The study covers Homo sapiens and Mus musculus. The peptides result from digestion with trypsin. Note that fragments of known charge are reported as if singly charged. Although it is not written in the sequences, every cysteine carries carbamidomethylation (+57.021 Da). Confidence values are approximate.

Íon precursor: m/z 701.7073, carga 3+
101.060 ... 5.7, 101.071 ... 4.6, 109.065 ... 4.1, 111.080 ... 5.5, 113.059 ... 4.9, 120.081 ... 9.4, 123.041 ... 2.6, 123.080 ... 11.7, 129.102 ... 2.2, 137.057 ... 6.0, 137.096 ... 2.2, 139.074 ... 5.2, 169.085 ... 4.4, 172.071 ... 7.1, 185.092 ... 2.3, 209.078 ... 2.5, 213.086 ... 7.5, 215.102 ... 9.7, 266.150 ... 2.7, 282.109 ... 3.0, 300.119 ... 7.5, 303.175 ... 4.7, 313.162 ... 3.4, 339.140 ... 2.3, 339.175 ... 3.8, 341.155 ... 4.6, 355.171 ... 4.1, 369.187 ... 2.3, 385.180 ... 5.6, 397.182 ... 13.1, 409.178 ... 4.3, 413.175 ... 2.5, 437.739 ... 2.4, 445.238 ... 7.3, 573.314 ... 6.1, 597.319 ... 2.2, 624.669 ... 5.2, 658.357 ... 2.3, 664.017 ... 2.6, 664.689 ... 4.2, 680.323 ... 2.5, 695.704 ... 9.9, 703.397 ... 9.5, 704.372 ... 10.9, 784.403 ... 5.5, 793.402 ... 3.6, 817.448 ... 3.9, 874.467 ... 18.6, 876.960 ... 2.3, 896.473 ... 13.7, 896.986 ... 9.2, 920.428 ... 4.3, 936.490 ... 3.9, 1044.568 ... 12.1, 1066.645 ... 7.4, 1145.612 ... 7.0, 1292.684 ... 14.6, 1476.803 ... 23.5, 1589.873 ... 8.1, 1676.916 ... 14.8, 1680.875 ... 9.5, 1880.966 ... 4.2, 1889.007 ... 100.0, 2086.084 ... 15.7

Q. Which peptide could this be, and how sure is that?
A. [Acetyl]-ATPDSLALFTGLGLSENKAR
Estimated confidence: 99%
Runners-up: none in contention

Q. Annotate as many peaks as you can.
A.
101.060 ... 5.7 ?, 101.071 ... 4.6 ?, 109.065 ... 4.1 ?, 111.080 ... 5.5 ?, 113.059 ... 4.9 ?, 120.081 ... 9.4 imm. F, 123.041 ... 2.6 ?, 123.080 ... 11.7 ?, 129.102 ... 2.2 ?, 137.057 ... 6.0 ?, 137.096 ... 2.2 ?, 139.074 ... 5.2 ?, 169.085 ... 4.4 ?, 172.071 ... 7.1 ?, 185.092 ... 2.3 int PD-CO, 209.078 ... 2.5 ?, 213.086 ... 7.5 int PD, 215.102 ... 9.7 b2, 266.150 ... 2.7 ?, 282.109 ... 3.0 ?, 300.119 ... 7.5 ?, 303.175 ... 4.7 ?, 313.162 ... 3.4 ?, 339.140 ... 2.3 ?, 339.175 ... 3.8 ?, 341.155 ... 4.6 ?, 355.171 ... 4.1 ?, 369.187 ... 2.3 ?, 385.180 ... 5.6 ?, 397.182 ... 13.1 ?, 409.178 ... 4.3 b4-H2O, 413.175 ... 2.5 ?, 437.739 ... 2.4 y8 2+, 445.238 ... 7.3 ?, 573.314 ... 6.1 y11 2+, 597.319 ... 2.2 int PDSLAL, 624.669 ... 5.2 ?, 658.357 ... 2.3 ?, 664.017 ... 2.6 y19 3+, 664.689 ... 4.2 ?, 680.323 ... 2.5 b7-H2O, 695.704 ... 9.9 prec-H2O 3+, 703.397 ... 9.5 y13 2+, 704.372 ... 10.9 y6, 784.403 ... 5.5 ?, 793.402 ... 3.6 b8-H2O, 817.448 ... 3.9 y7, 874.467 ... 18.6 y8, 876.960 ... 2.3 ?, 896.473 ... 13.7 y17 2+, 896.986 ... 9.2 ?, 920.428 ... 4.3 ?, 936.490 ... 3.9 y18-NH3 2+, 1044.568 ... 12.1 y10, 1066.645 ... 7.4 ?, 1145.612 ... 7.0 y11, 1292.684 ... 14.6 y12, 1476.803 ... 23.5 y14, 1589.873 ... 8.1 y15, 1676.916 ... 14.8 y16, 1680.875 ... 9.5 ?, 1880.966 ... 4.2 ?, 1889.007 ... 100.0 y18, 2086.084 ... 15.7 ?